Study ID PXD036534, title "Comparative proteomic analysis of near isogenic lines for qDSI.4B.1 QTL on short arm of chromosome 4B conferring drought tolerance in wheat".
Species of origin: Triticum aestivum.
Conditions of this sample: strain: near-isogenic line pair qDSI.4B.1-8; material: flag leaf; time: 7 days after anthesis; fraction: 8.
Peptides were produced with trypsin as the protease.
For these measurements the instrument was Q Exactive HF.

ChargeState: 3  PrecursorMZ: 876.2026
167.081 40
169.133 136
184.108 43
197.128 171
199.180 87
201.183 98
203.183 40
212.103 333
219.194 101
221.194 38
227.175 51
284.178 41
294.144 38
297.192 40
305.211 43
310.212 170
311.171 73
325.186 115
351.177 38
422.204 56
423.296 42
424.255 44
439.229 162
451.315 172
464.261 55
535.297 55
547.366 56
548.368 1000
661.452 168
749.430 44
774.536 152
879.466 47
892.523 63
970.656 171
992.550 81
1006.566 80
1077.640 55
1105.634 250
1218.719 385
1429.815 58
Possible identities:
1. LLSGVTIAHGGVIPNINPVLLPK(itraq8) - 99%
Modifications: an iTRAQ 8-plex tag on K23
Elemental formula: C115[13C]7H208N31[15N]O31
Monoisotopic mass: 2625.5888 Da
Explained intensity: 83%
Backbone bonds with an ion: 11 of 22
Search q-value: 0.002
Peak assignments: 451.315 -> y(1), 548.368 -> y(2), 661.452 -> y(3), 774.536 -> y(4), 970.656 -> y(6), 227.175 -> b(2), 892.523 -> b(9), 1006.566 -> b(11), 1105.634 -> b(12), 1218.719 -> b(13), 1429.815 -> b(15), 199.180 -> a(2), 1077.640 -> a(12), 169.133 -> int(PV-28), 184.108 -> int(PN-28), 197.128 -> int(PV), 212.103 -> int(PN), 310.212 -> int(VIP), 311.171 -> int(NPV), 325.186 -> int(IPN), 351.177 -> int(HGGV), 423.296 -> int(PVLL), 424.255 -> int(VIPN), 439.229 -> int(PNIN), 305.211 -> whole tag